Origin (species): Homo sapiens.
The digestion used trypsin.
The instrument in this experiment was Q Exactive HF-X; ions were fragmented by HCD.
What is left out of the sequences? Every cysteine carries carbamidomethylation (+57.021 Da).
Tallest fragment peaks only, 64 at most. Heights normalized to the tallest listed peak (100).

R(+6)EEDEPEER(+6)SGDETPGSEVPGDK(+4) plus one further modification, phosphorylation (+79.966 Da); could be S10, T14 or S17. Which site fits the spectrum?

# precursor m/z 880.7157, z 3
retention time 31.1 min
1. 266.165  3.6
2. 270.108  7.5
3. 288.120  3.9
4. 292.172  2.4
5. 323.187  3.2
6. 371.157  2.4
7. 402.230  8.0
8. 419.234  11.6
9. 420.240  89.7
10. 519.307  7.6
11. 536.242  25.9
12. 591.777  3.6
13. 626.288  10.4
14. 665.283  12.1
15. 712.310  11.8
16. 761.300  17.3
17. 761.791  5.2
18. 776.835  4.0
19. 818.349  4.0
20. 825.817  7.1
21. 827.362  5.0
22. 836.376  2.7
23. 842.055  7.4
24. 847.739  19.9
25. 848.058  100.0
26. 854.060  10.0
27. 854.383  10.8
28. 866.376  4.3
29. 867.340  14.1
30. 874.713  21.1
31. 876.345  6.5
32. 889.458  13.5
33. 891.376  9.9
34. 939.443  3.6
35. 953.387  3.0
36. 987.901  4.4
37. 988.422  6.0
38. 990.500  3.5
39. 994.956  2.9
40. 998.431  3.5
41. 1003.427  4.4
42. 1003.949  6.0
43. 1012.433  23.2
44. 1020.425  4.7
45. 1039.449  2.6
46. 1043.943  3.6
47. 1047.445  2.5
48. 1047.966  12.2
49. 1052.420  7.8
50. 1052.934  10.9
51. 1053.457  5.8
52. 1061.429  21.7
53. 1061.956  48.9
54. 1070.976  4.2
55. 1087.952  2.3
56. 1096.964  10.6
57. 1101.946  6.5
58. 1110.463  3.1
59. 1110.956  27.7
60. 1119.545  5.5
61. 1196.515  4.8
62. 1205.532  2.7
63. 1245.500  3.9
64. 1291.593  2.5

S10 accounts for b12²⁺ at 761.300, b13²⁺ at 825.817 and y11 at 1119.545, which T14 cannot do. Localization to S10 is in line with b12²⁺ at 761.300, b13²⁺ at 825.817 and y9 at 889.458; localization to S17 is not. The site is S10: R(+6)EEDEPEER(+6)S(ph)GDETPGSEVPGDK(+4).

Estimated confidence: confident
Fragment matches: 266.165 is y2 +DK(+4), 323.187 is y3 +G, 420.240 is y4 +P, 519.307 is y5 +V, 889.458 is y9, 990.500 is y10 +T, 1119.545 is y11 +E, 1291.593 is y13 +GD, 988.422 is y18²⁺, 1110.463 is y20²⁺ +DE, 292.172 is b2 +R(+6)E, 536.242 is b4 +ED, 665.283 is b5 +E, 891.376 is b7 +PE, 1020.425 is b8 +E, 591.777 is b9²⁺ +R(+6), 761.300 is b12²⁺ +S(ph)GD, 825.817 is b13²⁺ +E, 876.345 is b14²⁺ +T, 953.387 is b16²⁺ +PG, 1061.429 is b18²⁺ +SE, 1110.956 is b19²⁺ +V, 1245.500 is b22²⁺ +PGD, 402.230 is y4-H2O, 866.376 is y16-H2O²⁺, 939.443 is y18-H3PO4²⁺, 1003.949 is y19-H3PO4²⁺, 1043.943 is y19-H2O²⁺, 626.288 is b10-H3PO4²⁺, 712.310 is b12-H3PO4²⁺, 776.835 is b13-H3PO4²⁺, 827.362 is b14-H3PO4²⁺, 867.340 is b14-H2O²⁺, 987.901 is b17-H2O²⁺, 1012.433 is b18-H3PO4²⁺, 1052.420 is b18-H2O²⁺, 1061.956 is b19-H3PO4²⁺, 1101.946 is b19-H2O²⁺, 1196.515 is b22-H3PO4²⁺, 848.058 is p-H3PO4³⁺, 874.713 is p-H2O³⁺, 270.108 is internal PGD, 371.157 is internal PGSE